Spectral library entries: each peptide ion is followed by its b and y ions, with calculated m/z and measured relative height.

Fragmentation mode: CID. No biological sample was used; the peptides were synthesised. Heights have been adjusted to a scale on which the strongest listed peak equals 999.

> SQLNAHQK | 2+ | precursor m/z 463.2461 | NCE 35
147.113/30 y1;
216.098/539 b2;
275.171/140 y2;
329.182/120 b3;
355.701/70 y6++;
390.193/20 b7++;
412.230/150 y3;
419.730/70 y7++;
443.225/40 b4;
483.267/150 y4;
514.262/50 b5;
597.310/519 y5;
651.321/230 b6;
710.394/999 y6;
779.379/110 b7

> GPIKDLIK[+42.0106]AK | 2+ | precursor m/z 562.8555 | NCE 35
218.150/60 y2;
268.166/150 b3;
388.255/250 y3;
396.261/110 b4;
429.276/170 y7++;
454.284/40 b8++;
485.818/110 y8++;
489.803/40 b9++;
501.340/190 y4;
511.287/140 b5;
534.345/190 y9++;
614.424/270 y5;
624.372/70 b6;
729.451/999 y6;
737.456/190 b7;
857.545/579 y7;
907.561/170 b8;
970.630/120 y8;
978.598/240 b9

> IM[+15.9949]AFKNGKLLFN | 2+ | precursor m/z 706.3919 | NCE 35
261.127/280 b2;
280.129/240 y2;
332.164/240 b3;
393.213/40 y3;
479.232/280 b4;
506.297/80 y4;
510.289/160 b9++;
566.831/320 b10++;
576.332/160 y10++;
607.327/80 b5;
634.392/80 y5;
640.365/999 b11++;
649.850/360 y11++;
691.414/160 y6;
721.370/80 b6;
778.392/40 b7;
805.457/320 y7;
906.487/240 b8;
933.552/240 y8;
1019.571/799 b9;
1080.620/200 y9;
1132.655/440 b10;
1151.657/400 y10

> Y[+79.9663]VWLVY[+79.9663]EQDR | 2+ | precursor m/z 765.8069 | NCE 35
290.146/10 y2;
343.105/40 b2;
418.204/70 y3;
445.176/20 y6++;
501.718/90 y7++;
529.185/509 b3;
547.247/120 y4;
594.758/380 y8++;
642.269/280 b4;
644.292/50 y9++;
741.337/679 b5;
790.277/999 y5;
889.345/659 y6;
984.367/120 b6;
1002.429/450 y7;
1113.409/10 b7;
1188.509/130 y8;
1241.468/20 b8;
1287.577/120 y9;
1356.495/30 b9

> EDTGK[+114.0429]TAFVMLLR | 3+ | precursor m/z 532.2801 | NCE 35
175.119/210 y1;
201.147/10 y3++;
245.077/130 b2;
266.667/200 y4++;
288.203/529 y2;
316.202/310 y5++;
346.124/40 b3;
373.669/20 b6++;
389.736/609 y6++;
401.287/949 y3;
403.146/40 b4;
409.188/250 b7++;
425.254/150 y7++;
475.778/80 y8++;
482.722/310 b8++;
532.328/10 y4;
596.847/40 y9++;
597.777/150 b10++;
625.358/70 y10++;
631.396/999 y5;
645.284/270 b5;
654.319/210 b11++;
675.882/200 y11++;
733.395/30 y12++;
746.332/30 b6;
778.464/929 y6;
817.369/150 b7;
849.502/40 y7;
950.549/10 y8;
964.437/100 b8;
1063.505/30 b9

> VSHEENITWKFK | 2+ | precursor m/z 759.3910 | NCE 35
294.181/100 y2;
324.167/50 b3;
422.276/70 y3;
453.209/60 b4;
582.252/80 b5;
597.811/20 y9++;
608.355/130 y4;
612.804/10 b10++;
666.341/999 y10++;
686.338/170 b11++;
696.295/60 b6;
709.403/390 y5;
809.379/150 b7;
822.487/50 y6;
910.427/100 b8;
936.530/150 y7;
1065.573/240 y8;
1096.506/140 b9;
1194.615/210 y9;
1224.601/80 b10;
1331.674/20 y10;
1371.669/20 b11

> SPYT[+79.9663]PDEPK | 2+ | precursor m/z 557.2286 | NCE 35
185.092/190 b2;
244.166/649 y2;
293.148/20 y5++;
348.155/120 b3;
373.208/160 y3;
383.655/70 y6++;
465.186/699 y7++;
488.235/90 y4;
513.713/909 y8++;
529.169/999 b4;
585.288/969 y5;
626.222/30 b5;
741.249/300 b6;
766.302/140 y6;
870.292/430 b7;
929.365/390 y7;
967.344/50 b8

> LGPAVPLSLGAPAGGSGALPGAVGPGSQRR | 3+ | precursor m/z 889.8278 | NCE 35
438.271/999 b5;
846.450/799 y19++;
910.480/599 y21++;
967.022/400 y22++;
1010.538/400 y23++;
1165.140/400 y26++

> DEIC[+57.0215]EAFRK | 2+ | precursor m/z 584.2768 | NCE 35
245.077/280 b2;
261.163/27 y4++;
303.214/93 y2;
325.685/27 y5++;
358.161/133 b3;
405.700/200 y6++;
450.282/146 y3;
462.242/599 y7++;
511.224/93 b8++;
518.192/360 b4;
521.319/400 y4;
526.763/999 y8++;
647.234/40 b5;
650.362/360 y5;
718.271/53 b6;
810.393/746 y6;
865.340/27 b7;
923.477/160 y7;
1021.441/173 b8

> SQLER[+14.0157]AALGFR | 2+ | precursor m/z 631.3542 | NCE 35
216.098/220 b2;
314.674/20 b5++;
317.687/10 y6++;
322.187/60 y2;
329.182/90 b3;
350.193/20 b6++;
379.209/210 y3;
402.746/999 y7++;
442.253/30 b8++;
458.225/110 b4;
467.267/50 y8++;
470.764/40 b9++;
492.293/240 y4;
523.809/210 y9++;
544.298/30 b10++;
563.330/370 y5;
587.838/70 y10++;
634.367/240 y6;
699.378/130 b6;
770.416/270 b7;
804.484/10 y7;
883.500/509 b8;
940.521/350 b9;
1087.589/509 b10

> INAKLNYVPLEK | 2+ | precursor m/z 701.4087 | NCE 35
276.155/30 y2;
389.239/20 y3;
409.232/20 b7++;
427.266/330 b4;
486.292/999 y4;
507.293/10 b9++;
540.350/210 b5;
552.327/20 y9++;
563.835/20 b10++;
585.361/200 y5;
587.845/40 y10++;
628.356/20 b11++;
644.867/270 y11++;
654.393/70 b6;
748.424/130 y6;
817.457/100 b7;
862.467/380 y7;
916.525/619 b8;
975.551/440 y8;
1013.578/10 b9;
1126.662/40 b10;
1255.704/50 b11

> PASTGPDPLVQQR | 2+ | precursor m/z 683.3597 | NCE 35
256.129/40 b3;
303.178/40 y2;
357.177/40 b4;
370.724/20 y6++;
414.198/50 b5;
431.236/220 y3;
476.764/60 y8++;
505.275/70 y9++;
530.305/100 y4;
555.799/40 y10++;
599.315/110 y11++;
626.278/480 b7;
634.833/100 y12++;
643.389/40 y5;
723.331/20 b8;
740.441/999 y6;
836.415/30 b9;
855.468/30 y7;
935.483/70 b10;
952.521/350 y8;
1009.543/260 y9;
1063.542/20 b11;
1110.590/100 y10;
1191.600/10 b12;
1197.622/90 y11;
1268.659/20 y12

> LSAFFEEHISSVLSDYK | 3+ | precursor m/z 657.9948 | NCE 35
201.123/20 b2;
272.160/10 b3;
310.176/60 y2;
419.229/20 b4;
425.203/10 y3;
512.235/60 y4;
537.766/30 b9++;
566.297/10 b5;
574.801/20 y10++;
581.282/30 b10++;
624.798/20 b11++;
625.319/90 y5;
639.322/70 y11++;
674.333/20 b12++;
695.340/30 b6;
703.844/90 y12++;
724.388/30 y6;
730.875/20 b13++;
774.391/10 b14++;
777.378/370 y13++;
811.420/60 y7;
824.383/10 b7;
831.904/50 b15++;
850.912/390 y14++;
886.430/999 y15++;
898.452/70 y8;
929.947/380 y16++;
961.441/20 b8;
1011.536/10 y9

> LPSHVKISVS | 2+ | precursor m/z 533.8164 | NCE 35
205.118/20 y2;
211.144/40 b2;
292.150/10 y3;
298.176/20 b3;
385.232/100 y7++;
388.245/20 b7++;
405.234/30 y4;
428.748/340 y8++;
431.761/60 b8++;
435.235/70 b4;
477.274/549 y9++;
481.295/999 b9++;
632.398/100 y6;
662.398/60 b6;
769.457/60 y7;
775.482/70 b7;
856.489/120 y8;
862.515/50 b8;
953.541/30 y9;
961.583/20 b9